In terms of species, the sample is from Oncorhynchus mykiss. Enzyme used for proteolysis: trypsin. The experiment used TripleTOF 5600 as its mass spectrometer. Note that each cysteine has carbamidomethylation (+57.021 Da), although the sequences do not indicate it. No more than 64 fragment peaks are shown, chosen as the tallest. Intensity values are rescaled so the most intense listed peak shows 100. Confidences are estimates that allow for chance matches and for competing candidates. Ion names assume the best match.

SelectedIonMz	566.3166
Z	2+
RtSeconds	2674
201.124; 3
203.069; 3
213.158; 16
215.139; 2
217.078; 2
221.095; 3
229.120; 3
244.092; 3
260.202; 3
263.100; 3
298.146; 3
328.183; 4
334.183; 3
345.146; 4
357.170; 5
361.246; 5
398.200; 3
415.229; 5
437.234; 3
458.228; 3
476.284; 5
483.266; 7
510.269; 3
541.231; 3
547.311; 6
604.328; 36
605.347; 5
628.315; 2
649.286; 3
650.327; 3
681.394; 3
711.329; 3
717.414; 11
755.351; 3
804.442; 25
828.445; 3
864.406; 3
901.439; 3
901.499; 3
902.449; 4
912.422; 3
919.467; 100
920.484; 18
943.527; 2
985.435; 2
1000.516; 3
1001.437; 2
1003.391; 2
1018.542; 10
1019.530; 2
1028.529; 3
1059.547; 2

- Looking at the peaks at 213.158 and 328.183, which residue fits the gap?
  Taking the difference yields 115.025, in agreement with aspartate (D), residue mass 115.027.

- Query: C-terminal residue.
  K, that is, lysine.

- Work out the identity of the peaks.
  260.202 y2; 361.246 y3; 547.311 y5; 604.328 y6; 717.414 y7; 804.442 y8; 919.467 y9; 1018.542 y10; 213.158 b2; 328.183 b3; 902.449 y9-NH3; 1000.516 y10-H2O; 201.124 int. SI; 215.139 int. TL; 244.092 int. GAD

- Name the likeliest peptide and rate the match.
  LVDSIGADTLK
Certainty: 0.99
Other possibilities: nothing close

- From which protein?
  Major vault protein (A0A8C7UPA0), residues 793 to 803 (other genes whose proteins hold it: 9).

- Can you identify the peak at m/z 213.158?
  m/z 213.158: b2, the first 2 residues (LV), charge 1+.

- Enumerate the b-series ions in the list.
  b2 and b3.

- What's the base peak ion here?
  mz=919.467; ion=y9; description=the last 9 residues (DSIGADTLK), charge 1+